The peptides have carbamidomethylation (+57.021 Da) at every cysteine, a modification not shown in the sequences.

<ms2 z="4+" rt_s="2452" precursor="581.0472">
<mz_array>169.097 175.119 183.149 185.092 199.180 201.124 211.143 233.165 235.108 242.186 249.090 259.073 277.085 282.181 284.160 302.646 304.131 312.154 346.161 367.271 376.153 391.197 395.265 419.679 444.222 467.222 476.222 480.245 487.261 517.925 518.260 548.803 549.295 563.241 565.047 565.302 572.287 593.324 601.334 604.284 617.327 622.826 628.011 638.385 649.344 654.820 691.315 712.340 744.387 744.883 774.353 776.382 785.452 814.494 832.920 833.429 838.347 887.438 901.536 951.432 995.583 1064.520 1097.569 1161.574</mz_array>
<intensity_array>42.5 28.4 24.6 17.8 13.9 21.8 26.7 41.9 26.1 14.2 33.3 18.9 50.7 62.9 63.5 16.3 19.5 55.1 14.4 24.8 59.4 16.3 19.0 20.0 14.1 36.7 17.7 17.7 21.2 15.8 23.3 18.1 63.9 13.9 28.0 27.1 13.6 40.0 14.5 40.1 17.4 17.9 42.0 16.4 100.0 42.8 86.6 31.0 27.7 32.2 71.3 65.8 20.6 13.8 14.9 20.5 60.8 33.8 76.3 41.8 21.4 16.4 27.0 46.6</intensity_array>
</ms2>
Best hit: M[Oxidation]EVPALIKDFPLLM[Oxidation]SHYER
Est. probability: 99%
Mods: oxidation on M1 and oxidation on M14
Matched intensity: 72%
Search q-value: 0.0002
Stretches of unproven order: M1-E2, P4-L6, Y17-E18
Peak annotations: [(169.097, "int PA"), (175.119, "y1"), (183.149, "int PL-28"), (211.143, "int PL"), (242.186, "int IK"), (249.090, "a2"), (259.073, "b2-18"), (277.085, "b2"), (282.181, "int PAL"), (302.646, "y4^2+"), (312.154, "b3-64"), (346.161, "y5^2+"), (376.153, "b3"), (391.197, "int KDF"), (395.265, "int PALI"), (419.679, "y6^2+"), (444.222, "y7-64^2+"), (467.222, "y3"), (476.222, "y7^2+"), (480.245, "b5-64"), (487.261, "y16^4+"), (517.925, "y12^3+"), (518.260, "y12^3+ iso1"), (565.047, "precursor-64^4+"), (565.302, "precursor-64^4+ iso1"), (572.287, "b10-17^2+"), (604.284, "y4"), (622.826, "y10-64^2+"), (638.385, "int PALIKD"), (649.344, "y16^3+"), (654.820, "y10^2+"), (691.315, "y5"), (712.340, "y11^2+"), (744.387, "y12-64^2+"), (744.883, "y12-64^2+ iso1"), (774.353, "y6-64"), (776.382, "y12^2+"), (832.920, "y13^2+"), (838.347, "y6"), (887.438, "y7-64"), (951.432, "y7"), (1064.520, "y8"), (1097.569, "y9-64"), (1161.574, "y9")]

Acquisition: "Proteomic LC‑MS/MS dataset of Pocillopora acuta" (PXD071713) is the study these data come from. The sample was prepared from Pocillopora acuta. Sample conditions: material: whole larvae (pool of 10); time: planula larva. Proteins were subjected to digestion with trypsin. Mass spectrometer Q Exactive HF, fragmentation HCD.